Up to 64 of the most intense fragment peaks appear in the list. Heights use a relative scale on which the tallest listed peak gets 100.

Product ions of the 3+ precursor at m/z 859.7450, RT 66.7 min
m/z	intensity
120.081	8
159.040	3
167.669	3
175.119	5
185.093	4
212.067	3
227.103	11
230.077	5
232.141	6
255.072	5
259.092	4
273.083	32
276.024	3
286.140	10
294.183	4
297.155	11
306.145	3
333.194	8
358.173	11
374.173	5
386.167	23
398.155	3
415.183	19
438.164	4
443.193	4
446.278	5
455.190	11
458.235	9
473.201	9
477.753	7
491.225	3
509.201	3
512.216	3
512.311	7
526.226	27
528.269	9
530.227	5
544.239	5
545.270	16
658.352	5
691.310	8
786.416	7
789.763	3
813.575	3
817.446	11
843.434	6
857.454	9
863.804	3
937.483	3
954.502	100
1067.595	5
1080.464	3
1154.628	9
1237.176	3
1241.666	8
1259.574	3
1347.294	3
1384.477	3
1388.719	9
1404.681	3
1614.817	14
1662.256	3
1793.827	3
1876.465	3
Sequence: (carb)-DNLSAFASNPEFSSIPAQISPEGR
Conf.: 0.99
PTMs: carbamylation on the N-terminus
Elemental formula: C111H169N31O40
Bonds covered: 19 of 23
Observed mass: 2576.213 Da
Peak assignments: 120.08: immonium F | 159.04: b1 | 175.12: y1 | 185.09: SP internal | 227.10: PE internal | 232.14: y2 | 255.07: b2-H2O | 273.08: b2 | 297.16: PAQ internal | 306.15: SAF internal | 358.17: a3 | 374.17: PEF internal | 386.17: b3 | 455.19: b4-H2O | 458.24: y4 | 473.20: b4 | 477.75: y9^2 | 526.23: b5-H2O | 544.24: b5 | 545.27: y5 | 658.35: y6 | 691.31: b6 | 786.42: y7 | 857.45: y8 | 937.48: y9-NH3 | 954.50: y9 | 1067.60: y10 | 1154.63: y11 | 1241.67: y12 | 1388.72: y13 | 1614.82: y15

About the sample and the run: Sample species: Homo sapiens. The method of fragmentation was HCD.